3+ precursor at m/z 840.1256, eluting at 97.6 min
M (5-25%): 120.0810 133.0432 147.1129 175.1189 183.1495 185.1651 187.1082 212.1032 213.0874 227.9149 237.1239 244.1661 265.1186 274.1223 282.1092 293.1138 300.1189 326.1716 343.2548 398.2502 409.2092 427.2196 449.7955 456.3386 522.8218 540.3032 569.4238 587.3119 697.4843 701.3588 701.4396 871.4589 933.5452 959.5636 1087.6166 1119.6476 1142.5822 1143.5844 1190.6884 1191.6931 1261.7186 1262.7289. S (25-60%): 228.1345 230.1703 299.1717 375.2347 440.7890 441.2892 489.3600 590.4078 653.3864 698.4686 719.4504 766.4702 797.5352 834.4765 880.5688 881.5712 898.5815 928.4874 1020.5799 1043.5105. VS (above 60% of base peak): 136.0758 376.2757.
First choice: INALTAASEAAC[+57.0215]LIVSVDETIK[+229.1629] 0.99
PTMs: carbamidomethylation on C12 and a TMT 6/10/11-plex tag on K22
Chemical formula: C106[13C]4H189N26[15N]O37S
Mass error: -0.5 ppm
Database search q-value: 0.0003
Residues the ladder does not order: I1-N2, L4-E9, A10-I14
Annotation: 133.0432 (immonium C(cam)); 228.1345 (b2); 230.1703 (cleaved tag); 299.1717 (b3); 376.2757 (y1); 489.3600 (y2); 590.4078 (y3); 701.4396 (y4-H2O); 719.4504 (y4); 834.4765 (y5); 871.4589 (b9); 933.5452 (y6); 1020.5799 (y7); 1119.6476 (y8)

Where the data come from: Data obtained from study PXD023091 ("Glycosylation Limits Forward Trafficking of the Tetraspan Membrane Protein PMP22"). Origin (species): Homo sapiens. Experimental condition: strain: HEK293; material: cell lysate; treatment: anti-myc co-immunoprecipitation (PMP22 bait); extract: anti-myc immunoprecipitate; method: TMT 6-plex, MudPIT LC-MS/MS. The protein sample was treated with trypsin for digestion. Acquired with HCD fragmentation.